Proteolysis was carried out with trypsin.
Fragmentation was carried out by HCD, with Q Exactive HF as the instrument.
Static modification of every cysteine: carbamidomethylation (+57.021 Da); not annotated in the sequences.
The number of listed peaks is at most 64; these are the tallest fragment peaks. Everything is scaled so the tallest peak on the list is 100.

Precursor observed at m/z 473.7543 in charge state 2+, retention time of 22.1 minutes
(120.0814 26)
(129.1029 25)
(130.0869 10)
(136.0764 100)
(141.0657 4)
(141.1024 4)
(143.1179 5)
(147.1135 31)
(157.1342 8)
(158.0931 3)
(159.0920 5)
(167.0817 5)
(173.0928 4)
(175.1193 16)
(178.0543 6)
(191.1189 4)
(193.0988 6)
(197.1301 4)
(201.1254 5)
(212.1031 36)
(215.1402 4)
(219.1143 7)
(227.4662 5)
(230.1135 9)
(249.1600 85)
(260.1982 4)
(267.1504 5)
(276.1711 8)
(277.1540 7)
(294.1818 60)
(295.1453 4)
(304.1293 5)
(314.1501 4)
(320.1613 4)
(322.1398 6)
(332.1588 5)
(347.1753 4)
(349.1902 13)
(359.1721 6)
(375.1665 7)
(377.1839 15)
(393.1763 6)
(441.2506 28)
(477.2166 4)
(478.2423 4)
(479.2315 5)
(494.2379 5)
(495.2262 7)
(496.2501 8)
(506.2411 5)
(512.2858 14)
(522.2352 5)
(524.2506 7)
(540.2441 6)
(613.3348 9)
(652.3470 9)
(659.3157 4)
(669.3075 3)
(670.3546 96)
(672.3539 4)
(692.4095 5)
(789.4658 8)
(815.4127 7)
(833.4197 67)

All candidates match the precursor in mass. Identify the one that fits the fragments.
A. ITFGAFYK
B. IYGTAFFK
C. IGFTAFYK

The answer is B, IYGTAFFK. The b and y ions that match come to 3 for A, 8 for B and 2 for C.

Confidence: 99%
Assignments: 136.0764 imm. Y, 670.3546 y6, 249.1600 a2, 833.4197 y7, 294.1818 y2, 212.1031 int(GTA-H2O), 147.1135 y1, 441.2506 y3, 120.0814 imm. F, 129.1029 y1-H2O, 377.1839 int(GTAF), 512.2858 y4, 130.0869 y1-NH3, 613.3348 y5, 230.1135 int(GTA), 652.3470 y6-H2O, 276.1711 y2-H2O, 277.1540 b2, 219.1143 int(AF), 815.4127 y7-H2O, 322.1398 int(YGT), 393.1763 int(YGTA), 267.1504 int(FF-CO), 304.1293 int(YGT-H2O), 191.1189 int(AF-CO), 295.1453 int(FF), 320.1613 int(TAF), 173.0928 int(TA)